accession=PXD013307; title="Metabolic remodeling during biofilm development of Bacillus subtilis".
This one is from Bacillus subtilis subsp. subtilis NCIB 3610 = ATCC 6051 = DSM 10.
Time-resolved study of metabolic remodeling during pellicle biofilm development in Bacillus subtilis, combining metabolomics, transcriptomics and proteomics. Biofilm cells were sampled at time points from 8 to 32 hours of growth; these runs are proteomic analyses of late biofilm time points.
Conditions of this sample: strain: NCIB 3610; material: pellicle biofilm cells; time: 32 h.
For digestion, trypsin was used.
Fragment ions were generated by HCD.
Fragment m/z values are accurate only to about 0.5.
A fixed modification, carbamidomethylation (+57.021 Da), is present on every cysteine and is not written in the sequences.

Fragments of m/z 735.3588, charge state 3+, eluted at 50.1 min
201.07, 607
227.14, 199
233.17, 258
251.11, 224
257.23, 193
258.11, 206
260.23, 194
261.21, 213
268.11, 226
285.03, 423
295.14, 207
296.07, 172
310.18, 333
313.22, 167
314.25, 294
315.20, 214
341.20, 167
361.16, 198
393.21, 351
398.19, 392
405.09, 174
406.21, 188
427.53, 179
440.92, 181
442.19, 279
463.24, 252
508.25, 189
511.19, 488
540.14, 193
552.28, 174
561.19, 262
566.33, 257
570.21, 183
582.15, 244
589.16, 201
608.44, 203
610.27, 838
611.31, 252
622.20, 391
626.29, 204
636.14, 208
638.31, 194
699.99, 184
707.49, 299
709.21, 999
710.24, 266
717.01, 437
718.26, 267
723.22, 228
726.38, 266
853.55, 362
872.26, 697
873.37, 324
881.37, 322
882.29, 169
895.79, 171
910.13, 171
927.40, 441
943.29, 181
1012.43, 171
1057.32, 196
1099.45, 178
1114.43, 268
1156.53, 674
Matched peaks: y(3) at 393.21; y(4) at 508.25; y(5) at 622.20; y(6) at 709.21; y(7) at 872.26; y(8) at 943.29; y(9) at 1057.32; y(10) at 1114.43; b(2) at 285.03; b(3) at 398.19; b(4) at 511.19; b(5) at 610.27; b(8) at 927.40; b(5) isotope at 611.31; y(6) isotope at 710.24; y(7) isotope at 873.37
Sequence: FHLLVPYGYGNAYSNDAFR (confidence 0.99)
Share of listed intensity explained: 37%; Bonds covered: 13 of 18; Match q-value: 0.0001; Source protein: Uncharacterized protein YybN (yybN, P37490); Location: 37-55; Neutral mass: 2203.055 Da; Order not shown by the fragments: F1-H2, P6-G8, A17-R19